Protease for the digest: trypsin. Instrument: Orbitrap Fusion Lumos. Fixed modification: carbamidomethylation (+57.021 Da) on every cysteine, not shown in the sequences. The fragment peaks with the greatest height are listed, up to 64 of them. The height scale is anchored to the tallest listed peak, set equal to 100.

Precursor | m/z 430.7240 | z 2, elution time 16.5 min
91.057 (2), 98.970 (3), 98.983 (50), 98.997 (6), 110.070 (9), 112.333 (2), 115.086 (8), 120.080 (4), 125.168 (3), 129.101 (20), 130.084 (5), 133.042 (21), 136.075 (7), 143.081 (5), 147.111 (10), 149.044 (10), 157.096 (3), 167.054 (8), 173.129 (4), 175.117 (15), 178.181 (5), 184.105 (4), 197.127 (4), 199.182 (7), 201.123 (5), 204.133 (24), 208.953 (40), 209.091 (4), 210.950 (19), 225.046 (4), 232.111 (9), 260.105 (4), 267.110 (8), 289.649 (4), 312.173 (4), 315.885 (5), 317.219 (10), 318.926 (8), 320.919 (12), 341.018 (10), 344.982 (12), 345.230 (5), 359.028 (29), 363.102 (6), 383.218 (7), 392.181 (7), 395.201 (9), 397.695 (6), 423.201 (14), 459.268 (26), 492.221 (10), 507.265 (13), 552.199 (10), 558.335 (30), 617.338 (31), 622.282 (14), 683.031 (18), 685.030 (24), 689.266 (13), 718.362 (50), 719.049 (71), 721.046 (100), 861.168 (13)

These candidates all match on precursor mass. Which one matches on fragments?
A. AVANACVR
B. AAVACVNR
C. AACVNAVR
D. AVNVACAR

C: AACVNAVR. Matches among the b and y ions: 2 for A, 4 for B, 7 for C and 2 for D.

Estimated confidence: almost certain, 99%
Fragment ions: y1 = 175.12, y3 = 345.23, y4 = 459.27, y5 = 558.34, y6 = 718.36, y7 2+ = 395.20, b2 = 143.08, a2 = 115.09, imm. C(cam) = 133.04